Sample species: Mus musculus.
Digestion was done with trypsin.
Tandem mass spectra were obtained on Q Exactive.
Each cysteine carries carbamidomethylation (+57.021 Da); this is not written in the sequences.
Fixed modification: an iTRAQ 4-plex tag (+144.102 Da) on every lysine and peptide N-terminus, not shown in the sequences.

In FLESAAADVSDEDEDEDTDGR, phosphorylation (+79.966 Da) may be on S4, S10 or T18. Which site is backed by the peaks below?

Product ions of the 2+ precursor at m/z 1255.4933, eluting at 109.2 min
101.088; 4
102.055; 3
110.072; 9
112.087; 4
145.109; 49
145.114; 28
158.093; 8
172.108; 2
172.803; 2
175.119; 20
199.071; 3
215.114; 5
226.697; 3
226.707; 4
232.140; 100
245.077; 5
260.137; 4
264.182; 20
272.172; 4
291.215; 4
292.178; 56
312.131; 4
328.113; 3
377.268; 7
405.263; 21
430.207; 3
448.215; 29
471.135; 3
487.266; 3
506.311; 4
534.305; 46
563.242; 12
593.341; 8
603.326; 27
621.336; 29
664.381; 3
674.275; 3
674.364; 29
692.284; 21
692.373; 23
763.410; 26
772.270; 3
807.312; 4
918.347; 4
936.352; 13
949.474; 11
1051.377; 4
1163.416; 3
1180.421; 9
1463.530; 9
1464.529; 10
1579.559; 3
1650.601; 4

Looking at b(4) at 621.336, b(5) at 692.373 and b(6) at 763.410, the match is with S10, not with S4. S10 fits y(4) at 448.215, y(6) at 692.284 and y(8) at 936.352; the alternative, T18, fails to. Modification site S10, peptide FLESAAADVS(+79.97)DEDEDEDTDGR.

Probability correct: 99%
Peak assignments: 102.055 imm(E) | 112.087 imm(R-NH3) | 145.109 tag ion | 158.093 y(1)-NH3 | 175.119 y(1) | 215.114 y(2)-NH3 | 232.140 y(2) | 245.077 int(DE) | 264.182 a(1) | 292.178 b(1) | 377.268 a(2) | 405.263 b(2) | 430.207 y(4)-H2O | 448.215 y(4) | 506.311 a(3) | 534.305 b(3) | 563.242 y(5) | 593.341 a(4) | 603.326 b(4)-H2O | 621.336 b(4) | 664.381 a(5) | 674.275 y(6)-H2O | 674.364 b(5)-H2O | 692.284 y(6) | 692.373 b(5) | 763.410 b(6) | 807.312 y(7) | 918.347 y(8)-H2O | 936.352 y(8) | 949.474 b(8) | 1051.377 y(9) | 1180.421 y(10) | 1463.530 y(13)-H3PO4 | 1464.529 y(13)-H3PO4 13C